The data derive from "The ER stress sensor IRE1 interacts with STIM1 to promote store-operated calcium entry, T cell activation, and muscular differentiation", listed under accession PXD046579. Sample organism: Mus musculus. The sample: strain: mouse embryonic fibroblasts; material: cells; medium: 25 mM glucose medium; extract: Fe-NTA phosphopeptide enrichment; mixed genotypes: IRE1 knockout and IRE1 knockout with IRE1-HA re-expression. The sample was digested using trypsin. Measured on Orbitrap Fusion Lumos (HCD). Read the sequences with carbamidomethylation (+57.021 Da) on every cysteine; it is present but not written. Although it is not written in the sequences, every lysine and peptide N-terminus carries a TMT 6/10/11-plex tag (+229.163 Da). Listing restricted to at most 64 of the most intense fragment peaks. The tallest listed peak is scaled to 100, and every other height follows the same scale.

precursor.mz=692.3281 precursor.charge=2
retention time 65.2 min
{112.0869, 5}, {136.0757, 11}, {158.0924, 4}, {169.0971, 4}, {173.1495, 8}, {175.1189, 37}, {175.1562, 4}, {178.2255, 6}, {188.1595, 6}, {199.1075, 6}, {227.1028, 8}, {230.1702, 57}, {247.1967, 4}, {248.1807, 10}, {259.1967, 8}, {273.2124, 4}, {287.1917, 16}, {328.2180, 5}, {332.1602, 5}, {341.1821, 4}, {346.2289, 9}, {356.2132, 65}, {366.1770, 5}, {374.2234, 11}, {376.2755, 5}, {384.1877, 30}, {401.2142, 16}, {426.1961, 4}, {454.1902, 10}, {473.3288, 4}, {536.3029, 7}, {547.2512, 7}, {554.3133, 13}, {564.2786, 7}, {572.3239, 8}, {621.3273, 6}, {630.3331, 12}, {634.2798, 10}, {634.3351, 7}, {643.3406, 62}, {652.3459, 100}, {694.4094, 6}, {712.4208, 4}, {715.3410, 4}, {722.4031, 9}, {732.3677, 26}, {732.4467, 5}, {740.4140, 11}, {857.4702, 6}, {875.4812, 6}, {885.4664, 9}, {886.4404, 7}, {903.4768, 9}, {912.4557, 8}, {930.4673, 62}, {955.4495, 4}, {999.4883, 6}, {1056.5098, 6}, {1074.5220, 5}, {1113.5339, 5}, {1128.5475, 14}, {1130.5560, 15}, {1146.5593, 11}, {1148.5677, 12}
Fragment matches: imm(R-NH3) at 112.0869, imm(Y) at 136.0757, y1-NH3 at 158.0924, internal-PA at 169.0971, y1 at 175.1189, internal-PT at 199.1075, internal-PE at 227.1028, whole tag at 230.1702, a1 at 259.1967, b1 at 287.1917, internal-PAY at 332.1602, b2-H3PO4 at 356.2132, y3-NH3 at 384.1877, y3 at 401.2142, a2 at 426.1961, b2 at 454.1902, y4-NH3 at 547.2512, b4-H3PO4 at 554.3133, y4 at 564.2786, b4-H2O at 634.2798, precursor-H3PO4^2+ at 643.3406, y6-NH3 at 715.3410, b6-H3PO4 at 722.4031, y6 at 732.3677, b7-H3PO4 at 885.4664, y8-H2O at 912.4557, y8 at 930.4673, y9-H3PO4 at 999.4883
Proposed peptide: GS[Phospho]PTPAYPER (0.99)
Modifications: phosphorylation on S2; Formula: C55[13C]4H92N14[15N]O21P; Calculated mass: 1382.6434 Da; Matched intensity: 59%; Cleavages seen: 6 of 9; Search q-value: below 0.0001; Species: Mus musculus; Measured neutral mass: 1382.642 Da; Order taken from the database: P3-T4, P5-A6, P8-E9